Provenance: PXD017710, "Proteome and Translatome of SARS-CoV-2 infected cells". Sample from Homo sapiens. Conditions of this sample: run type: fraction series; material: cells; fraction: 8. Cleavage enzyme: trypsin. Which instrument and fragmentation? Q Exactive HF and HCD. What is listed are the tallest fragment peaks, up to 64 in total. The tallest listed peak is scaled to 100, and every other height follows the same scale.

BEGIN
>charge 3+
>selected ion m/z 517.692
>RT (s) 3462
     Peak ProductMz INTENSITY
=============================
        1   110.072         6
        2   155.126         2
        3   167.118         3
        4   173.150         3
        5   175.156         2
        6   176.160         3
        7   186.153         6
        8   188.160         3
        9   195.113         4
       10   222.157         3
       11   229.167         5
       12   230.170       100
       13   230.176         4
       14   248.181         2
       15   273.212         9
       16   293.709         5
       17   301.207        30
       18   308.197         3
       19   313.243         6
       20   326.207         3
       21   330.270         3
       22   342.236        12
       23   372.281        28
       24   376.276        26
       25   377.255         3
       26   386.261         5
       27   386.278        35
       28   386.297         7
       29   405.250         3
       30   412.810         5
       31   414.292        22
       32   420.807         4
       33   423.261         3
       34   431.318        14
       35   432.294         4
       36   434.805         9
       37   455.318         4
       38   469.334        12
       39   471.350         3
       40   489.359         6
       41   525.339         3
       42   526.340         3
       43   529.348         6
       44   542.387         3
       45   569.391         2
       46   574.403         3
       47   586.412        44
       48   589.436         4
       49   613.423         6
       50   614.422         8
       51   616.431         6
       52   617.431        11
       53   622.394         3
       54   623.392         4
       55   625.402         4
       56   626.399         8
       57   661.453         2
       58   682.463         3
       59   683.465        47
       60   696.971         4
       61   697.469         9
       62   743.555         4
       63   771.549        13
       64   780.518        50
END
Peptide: [TMT6plex]-ALK[TMT6plex]PPPIK[TMT6plex] (confidence 0.99)
Chemical formula: C66[13C]12H134N13[15N]3O15
Calculated monoisotopic mass: 1550.0528 Da
Organism: Homo sapiens
Observed mass: 1550.054 Da
Annotation:
- 230.170: whole tag
- 780.518: y5
- 683.465: y4
- 586.412: y3
- 386.278: b3++
- 301.207: b1
- 376.276: y1
- 414.292: b2
- 771.549: b3
- 342.236: y4++
- 273.212: a1
- 434.805: b4++
- 386.297: a2
- 489.359: y2
- 293.709: y3++
- 743.555: a3
- 195.113: int(PP)
- 455.318: int(K[TMT6plex]P)
- 167.118: int(PP-CO)
- 471.350: y2-H2O
- 405.250: int(PPPI)
- 308.197: int(PPI)
- 569.391: y6++